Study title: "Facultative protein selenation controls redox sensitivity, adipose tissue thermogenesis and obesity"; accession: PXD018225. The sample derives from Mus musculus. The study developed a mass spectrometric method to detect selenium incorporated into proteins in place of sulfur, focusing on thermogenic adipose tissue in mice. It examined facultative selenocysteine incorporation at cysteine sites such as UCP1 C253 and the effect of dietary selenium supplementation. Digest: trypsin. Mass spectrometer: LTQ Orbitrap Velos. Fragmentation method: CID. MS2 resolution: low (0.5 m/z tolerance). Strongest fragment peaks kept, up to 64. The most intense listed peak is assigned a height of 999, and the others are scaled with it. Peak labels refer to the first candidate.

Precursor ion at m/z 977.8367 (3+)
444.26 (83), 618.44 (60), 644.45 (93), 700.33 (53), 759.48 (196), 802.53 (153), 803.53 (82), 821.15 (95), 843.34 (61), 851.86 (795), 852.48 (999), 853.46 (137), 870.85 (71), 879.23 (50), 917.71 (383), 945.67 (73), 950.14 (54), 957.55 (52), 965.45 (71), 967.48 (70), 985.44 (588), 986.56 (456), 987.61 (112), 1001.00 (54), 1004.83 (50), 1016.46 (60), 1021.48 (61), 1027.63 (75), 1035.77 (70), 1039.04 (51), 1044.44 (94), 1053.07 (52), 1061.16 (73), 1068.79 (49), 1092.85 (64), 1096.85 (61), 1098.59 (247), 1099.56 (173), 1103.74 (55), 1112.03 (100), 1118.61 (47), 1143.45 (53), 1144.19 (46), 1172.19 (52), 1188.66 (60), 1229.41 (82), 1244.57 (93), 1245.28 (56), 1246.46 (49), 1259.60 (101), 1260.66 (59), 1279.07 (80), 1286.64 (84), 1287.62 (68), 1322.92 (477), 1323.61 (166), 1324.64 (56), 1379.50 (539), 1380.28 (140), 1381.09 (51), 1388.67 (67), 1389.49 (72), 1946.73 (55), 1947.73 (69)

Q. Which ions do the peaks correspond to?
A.
* 444.26 = y4
* 644.45 = y6
* 759.48 = y7
* 985.44 = y9
* 1098.59 = y10
* 1229.41 = y11
* 1286.64 = y12
* 618.44 = b3
* 802.53 = b5
* 1188.66 = b8
* 1259.60 = b9
* 1388.67 = b10
* 851.86 = b13(2+)
* 917.71 = b14(2+)
* 1946.73 = b15
* 1244.57 = b20(2+)
* 1322.92 = b22(2+)
* 1379.50 = b23(2+)
* 967.48 = y9-H2O
* 1279.07 = y23-NH3(2+) or y23-H2O(2+)
* 803.53 = b5 iso1
* 986.56 = y9 iso1
* 1260.66 = b9 iso1
* 1389.49 = b10 iso1
* 1947.73 = b15 iso1

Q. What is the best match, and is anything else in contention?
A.
1. (tmt)-QLFALSC(nem)AAEEQGMLPEDLSGVIR | 0.99

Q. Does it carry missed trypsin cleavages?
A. Missed cleavages: none.

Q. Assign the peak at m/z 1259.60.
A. That peak, m/z 1259.60, is b9: the first 9 residues (QLFALSCAA), charge 1+.